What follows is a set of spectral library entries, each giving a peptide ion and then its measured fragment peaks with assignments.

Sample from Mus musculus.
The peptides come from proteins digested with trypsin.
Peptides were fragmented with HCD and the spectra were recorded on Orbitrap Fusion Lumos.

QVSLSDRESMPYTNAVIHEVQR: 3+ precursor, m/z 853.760
129.103  8;
129.726  5;
133.856  6;
135.212  5;
147.113  8;
155.118  6;
158.192  5;
175.119  40 <y1>;
178.256  26;
178.275  13;
183.113  20;
186.086  7 <internal NA>;
200.140  51 <a2>;
210.025  9;
210.123  7 <b2-H2O>;
225.124  12;
228.134  18 <b2>;
233.128  11 <internal PY-CO>;
242.149  29;
242.176  8;
257.955  7;
261.124  12 <internal PY>;
299.172  29;
303.176  9 <y2>;
315.169  7 <b3>;
334.678  29 <y5^2>;
344.158  10;
391.220  16 <y6^2>;
402.245  17 <y3>;
412.258  14;
440.755  14 <y7^2>;
451.230  23;
531.288  29 <y4>;
533.801  10;
547.253  10 <internal PYTNA>;
566.258  23;
583.824  9 <y10^2>;
668.346  76 <y5>;
674.824  8;
688.818  8 <b12-NH3^2>;
713.874  14 <y12^2>;
714.382  21 <y12^2 M+1>;
718.342  17;
724.341  12;
730.357  11;
730.840  9;
733.344  58;
733.837  13;
749.330  34;
781.430  100 <y6>;
795.874  10 <b14-H2O^2>;
796.365  11 <b14-NH3^2>;
796.866  15 <b14-NH3^2 M+1>;
820.857  16;
823.359  10;
831.878  30 <b15-NH3^2>;
832.369  16;
836.354  14;
839.836  46;
840.384  23 <b15^2>;
840.897  18;
842.410  23;
842.732  31;
845.839  19;
847.755  28 <prec-H2O^3>;
848.090  70 <prec-NH3^3>;
849.062  12;
880.504  44 <y7>;
951.541  26 <y8>;
986.459  10;
1035.991  9;
1050.474  10;
1065.574  30 <y9>;
1067.009  17;
1078.490  10;
1079.493  18;
1116.503  45 <b10-NH3>;
1123.561  13;
1133.526  59 <b10>;
1158.558  20;
1159.529  11;
1166.586  73 <y20^2>;
1167.067  83;
1168.594  10;
1193.564  11;
1216.091  14 <y21^2>;
1252.598  11;
1329.708  10 <y11>;
1393.660  10 <b12>;
1426.738  12 <y12>
Estimated probability: 99%